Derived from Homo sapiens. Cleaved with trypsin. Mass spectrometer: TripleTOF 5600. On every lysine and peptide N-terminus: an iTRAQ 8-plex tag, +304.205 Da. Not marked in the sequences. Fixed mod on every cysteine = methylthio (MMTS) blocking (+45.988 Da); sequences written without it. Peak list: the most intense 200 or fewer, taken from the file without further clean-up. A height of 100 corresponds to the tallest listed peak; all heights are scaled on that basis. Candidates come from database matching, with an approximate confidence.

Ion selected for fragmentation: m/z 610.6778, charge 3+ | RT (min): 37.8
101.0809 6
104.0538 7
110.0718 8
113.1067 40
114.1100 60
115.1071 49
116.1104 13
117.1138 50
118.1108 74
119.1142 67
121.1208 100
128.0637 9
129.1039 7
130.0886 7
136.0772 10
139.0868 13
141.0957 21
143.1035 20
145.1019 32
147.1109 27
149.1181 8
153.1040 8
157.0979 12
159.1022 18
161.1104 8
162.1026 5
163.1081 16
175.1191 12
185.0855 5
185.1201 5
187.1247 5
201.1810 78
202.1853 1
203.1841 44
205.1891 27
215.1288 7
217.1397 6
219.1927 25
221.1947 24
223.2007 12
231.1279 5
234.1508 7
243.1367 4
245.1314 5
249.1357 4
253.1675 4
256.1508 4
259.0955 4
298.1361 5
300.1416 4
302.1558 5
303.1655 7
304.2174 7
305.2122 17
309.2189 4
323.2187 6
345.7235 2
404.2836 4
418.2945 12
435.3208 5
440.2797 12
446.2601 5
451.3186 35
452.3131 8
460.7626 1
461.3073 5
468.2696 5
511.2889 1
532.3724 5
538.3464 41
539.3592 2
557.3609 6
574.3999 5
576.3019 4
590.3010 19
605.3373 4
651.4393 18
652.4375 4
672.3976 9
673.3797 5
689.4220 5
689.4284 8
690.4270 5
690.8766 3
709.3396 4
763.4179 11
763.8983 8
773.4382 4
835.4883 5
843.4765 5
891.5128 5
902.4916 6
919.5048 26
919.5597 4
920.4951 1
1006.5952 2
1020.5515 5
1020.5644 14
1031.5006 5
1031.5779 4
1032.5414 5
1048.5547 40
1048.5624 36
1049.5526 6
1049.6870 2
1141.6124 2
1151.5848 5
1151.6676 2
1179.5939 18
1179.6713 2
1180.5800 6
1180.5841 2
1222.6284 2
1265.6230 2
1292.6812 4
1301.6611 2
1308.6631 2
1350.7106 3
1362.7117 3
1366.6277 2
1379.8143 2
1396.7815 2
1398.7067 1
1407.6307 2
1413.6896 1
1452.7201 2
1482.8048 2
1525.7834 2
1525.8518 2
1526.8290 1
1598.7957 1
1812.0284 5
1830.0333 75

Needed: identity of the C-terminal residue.
K, lysine.

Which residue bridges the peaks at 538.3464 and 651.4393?
They sit 113.0929 apart, and that matches leucine or isoleucine (L/I) (residue mass 113.0841).

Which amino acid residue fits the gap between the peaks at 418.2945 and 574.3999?
The spacing of 156.1054 matches arginine (R), whose residue mass is 156.1011.

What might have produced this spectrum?
#1 LRDTEEMLSK | high

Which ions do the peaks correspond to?
104.0538 [M immonium], 113.1067 [tag reporter], 114.1100 [tag reporter], 115.1071 [tag reporter], 116.1104 [tag reporter], 117.1138 [tag reporter], 118.1108 [tag reporter], 119.1142 [tag reporter], 121.1208 [tag reporter], 305.2122 [tag ion], 418.2945 [b1+], 451.3186 [y1+], 538.3464 [y2+], 557.3609 [b2-NH3+], 574.3999 [b2+], 590.3010 [b7++], 651.4393 [y3+], 652.4375 [y3+ iso1], 672.3976 [b3-NH3+], 689.4220 [b3+], 773.4382 [b4-NH3+], 891.5128 [a5+], 902.4916 [b5-NH3+], 919.5048 [b5+], 1020.5644 [a6+], 1048.5547 [b6+], 1049.5526 [b6+ iso1], 1141.6124 [y7+], 1179.5939 [b7+], 1292.6812 [b8+]